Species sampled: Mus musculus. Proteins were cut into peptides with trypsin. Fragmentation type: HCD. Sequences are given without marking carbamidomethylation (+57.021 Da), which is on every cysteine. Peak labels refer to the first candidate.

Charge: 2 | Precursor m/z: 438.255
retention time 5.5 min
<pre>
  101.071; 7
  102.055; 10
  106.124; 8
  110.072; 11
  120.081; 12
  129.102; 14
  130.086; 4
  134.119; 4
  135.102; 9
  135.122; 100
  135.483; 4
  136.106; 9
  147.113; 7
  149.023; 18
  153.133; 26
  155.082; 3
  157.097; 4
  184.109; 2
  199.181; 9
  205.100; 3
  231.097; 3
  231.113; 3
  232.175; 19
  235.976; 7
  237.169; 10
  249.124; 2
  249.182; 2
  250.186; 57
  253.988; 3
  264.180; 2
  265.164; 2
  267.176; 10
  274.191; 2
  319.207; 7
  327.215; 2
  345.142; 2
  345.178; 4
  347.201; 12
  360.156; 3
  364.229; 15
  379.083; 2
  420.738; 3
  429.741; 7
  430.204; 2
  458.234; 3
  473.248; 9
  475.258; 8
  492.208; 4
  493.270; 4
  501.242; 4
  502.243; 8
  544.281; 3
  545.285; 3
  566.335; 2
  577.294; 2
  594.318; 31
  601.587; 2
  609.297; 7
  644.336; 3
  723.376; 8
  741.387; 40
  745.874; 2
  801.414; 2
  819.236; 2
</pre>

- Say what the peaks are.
  102.055 immonium E; 120.081 immonium F; 135.122 y1-H2O; 136.106 y1-NH3; 153.133 y1; 231.097 int(TE); 231.113 int(FT-H2O); 232.175 y2-H2O; 249.124 int(FT); 250.186 y2; 264.180 b2-H2O; 265.164 b2-NH3; 345.142 int(TEN); 347.201 y3-NH3; 364.229 y3; 429.741 precursor-NH3++; 475.258 y4-H2O; 492.208 int(FTEN); 493.270 y4; 577.294 y5-NH3; 594.318 y5; 609.297 b5-NH3; 723.376 b6; 741.387 y6

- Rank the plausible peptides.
  K(+6.02)FTENPK(+6.02)
Assignment confidence: very strong, 99%
Close rivals: n/a